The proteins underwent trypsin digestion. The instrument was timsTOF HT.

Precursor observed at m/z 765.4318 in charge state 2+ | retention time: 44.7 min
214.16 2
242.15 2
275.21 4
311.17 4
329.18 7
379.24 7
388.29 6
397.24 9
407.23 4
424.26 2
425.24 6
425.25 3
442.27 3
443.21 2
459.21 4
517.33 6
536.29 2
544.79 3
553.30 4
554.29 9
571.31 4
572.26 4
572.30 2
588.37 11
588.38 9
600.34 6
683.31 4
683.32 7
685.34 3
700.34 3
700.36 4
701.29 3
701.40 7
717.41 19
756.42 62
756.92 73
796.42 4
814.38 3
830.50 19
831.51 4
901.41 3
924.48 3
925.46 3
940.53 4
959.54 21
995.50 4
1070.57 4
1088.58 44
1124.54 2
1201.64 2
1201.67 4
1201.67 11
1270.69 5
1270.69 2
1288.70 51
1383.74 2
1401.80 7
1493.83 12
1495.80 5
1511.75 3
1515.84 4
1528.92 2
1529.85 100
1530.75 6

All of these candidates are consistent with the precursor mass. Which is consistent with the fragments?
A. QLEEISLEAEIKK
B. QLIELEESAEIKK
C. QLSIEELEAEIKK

The peptide is QLSIEELEAEIKK (C). Per candidate, the matched b and y ions number 12 for A, 9 for B and 19 for C.

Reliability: high, 99%
Ions assigned:
mz,ion
275.21,y2
388.29,y3
517.33,y4
588.37,y5
717.41,y6
830.50,y7
959.54,y8
1088.58,y9
544.79,y9^2+
1201.67,y10
1288.70,y11
1401.80,y12
701.40,y12^2+
242.15,b2
329.18,b3
442.27,b4
571.31,b5
700.36,b6
1383.74,b12
1070.57,y9-18
536.29,y9-17^2+
1270.69,y11-18
311.17,b3-18
424.26,b4-18
425.24,b4-17
553.30,b5-18
554.29,b5-17
683.32,b6-17
796.42,b7-17
924.48,b8-18
925.46,b8-17
995.50,b9-18
1124.54,b10-18
214.16,a2
756.42,parent-18^2+
756.92,parent-17^2+
1529.85,parent
443.21,int. ELEA
459.21,int. SIEE